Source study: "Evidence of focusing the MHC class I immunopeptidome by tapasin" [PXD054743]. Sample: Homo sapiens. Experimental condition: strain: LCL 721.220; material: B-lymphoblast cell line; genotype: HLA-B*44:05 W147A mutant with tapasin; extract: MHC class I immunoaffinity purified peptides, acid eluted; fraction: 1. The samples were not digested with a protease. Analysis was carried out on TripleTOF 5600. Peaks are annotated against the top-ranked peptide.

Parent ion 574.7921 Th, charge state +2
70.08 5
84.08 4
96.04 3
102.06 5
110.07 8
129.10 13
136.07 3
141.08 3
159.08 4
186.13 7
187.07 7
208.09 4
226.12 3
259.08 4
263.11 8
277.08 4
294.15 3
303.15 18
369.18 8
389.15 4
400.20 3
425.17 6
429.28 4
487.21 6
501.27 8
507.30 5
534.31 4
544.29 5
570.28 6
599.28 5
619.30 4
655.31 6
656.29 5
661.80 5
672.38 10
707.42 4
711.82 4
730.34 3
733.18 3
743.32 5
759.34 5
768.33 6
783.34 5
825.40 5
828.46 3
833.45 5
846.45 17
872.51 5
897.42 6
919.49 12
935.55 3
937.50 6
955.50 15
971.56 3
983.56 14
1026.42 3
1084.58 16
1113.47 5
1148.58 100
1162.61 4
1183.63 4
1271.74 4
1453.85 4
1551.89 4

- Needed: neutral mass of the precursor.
  Multiplying (m/z − 1.00728) by 2 gives a neutral mass of 1147.570 Da.

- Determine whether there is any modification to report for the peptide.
  Yes. What should be reported: oxidation on M1.

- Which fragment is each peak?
  303.15: y2 +HF; 544.29: y4 +QI; 672.38: y5 +K; 872.51: y7 +SL; 501.27: y8^2 +E; 277.08: b2 +M(ox)E; 846.45: b7; 983.56: y8-H2O; 259.08: b2-H2O; 294.15: b5-H2O^2; 1148.58: precursor; 110.07: immonium H

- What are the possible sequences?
  M(ox)ESLKQIHF (prob. 99%)

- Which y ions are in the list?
  y2, y4, y5, y7 and y8.

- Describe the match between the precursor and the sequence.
  Error +0.1 ppm vs. calculated m/z 574.7921.

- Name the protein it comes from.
  Cytoplasmic dynein 1 heavy chain 1 (DYNC1H1, Q14204), residues 3815 to 3823.

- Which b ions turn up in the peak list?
  b2 and b7.